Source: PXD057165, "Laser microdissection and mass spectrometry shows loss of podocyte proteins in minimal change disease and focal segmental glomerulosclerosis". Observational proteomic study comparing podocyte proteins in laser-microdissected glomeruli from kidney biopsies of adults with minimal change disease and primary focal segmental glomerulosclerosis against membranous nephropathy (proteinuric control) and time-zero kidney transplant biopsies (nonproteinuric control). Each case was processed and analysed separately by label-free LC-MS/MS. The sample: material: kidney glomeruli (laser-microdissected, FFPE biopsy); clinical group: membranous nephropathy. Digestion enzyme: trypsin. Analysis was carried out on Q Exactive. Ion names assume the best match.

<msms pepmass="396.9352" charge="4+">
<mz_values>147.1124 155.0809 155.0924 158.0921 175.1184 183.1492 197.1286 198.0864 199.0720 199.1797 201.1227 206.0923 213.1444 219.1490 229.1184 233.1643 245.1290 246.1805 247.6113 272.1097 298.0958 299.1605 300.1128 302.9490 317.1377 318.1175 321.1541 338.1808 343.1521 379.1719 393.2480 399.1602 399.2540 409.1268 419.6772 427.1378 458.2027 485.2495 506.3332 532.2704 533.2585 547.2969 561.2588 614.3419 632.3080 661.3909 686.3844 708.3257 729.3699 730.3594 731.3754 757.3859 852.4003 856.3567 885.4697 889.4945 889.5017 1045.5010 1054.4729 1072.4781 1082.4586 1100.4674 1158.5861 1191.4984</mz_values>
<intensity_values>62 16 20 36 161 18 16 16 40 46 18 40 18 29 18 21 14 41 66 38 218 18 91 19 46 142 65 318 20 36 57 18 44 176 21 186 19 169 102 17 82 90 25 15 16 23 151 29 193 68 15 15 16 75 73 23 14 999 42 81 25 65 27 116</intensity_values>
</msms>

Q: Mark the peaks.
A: 175.1184: y(1), 338.1808: y(2), 485.2495: y(3), 729.3699: y(5), 885.4697: y(6), 1045.5010: y(7), 1158.5861: y(8), 298.0958: b(2), 427.1378: b(3), 856.3567: b(6), 1100.4674: b(8), 158.0921: y(1)-NH3, 321.1541: y(2)-NH3, 409.1268: b(3)-H2O, 419.6772: b(6)-H2O(2+), 1082.4586: b(8)-H2O, 1072.4781: a(8), 245.1290: internal PF, 317.1377: internal C(+57.02)R, 458.2027: internal FFY, 561.2588: internal C(+57.02)RPF

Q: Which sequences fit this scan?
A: HC(+57.02)ELC(+57.02)RPFFYR
Confidence: confident, 99%
Next best: none

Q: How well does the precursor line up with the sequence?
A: Theoretical m/z 396.9354; mass error -0.6 ppm.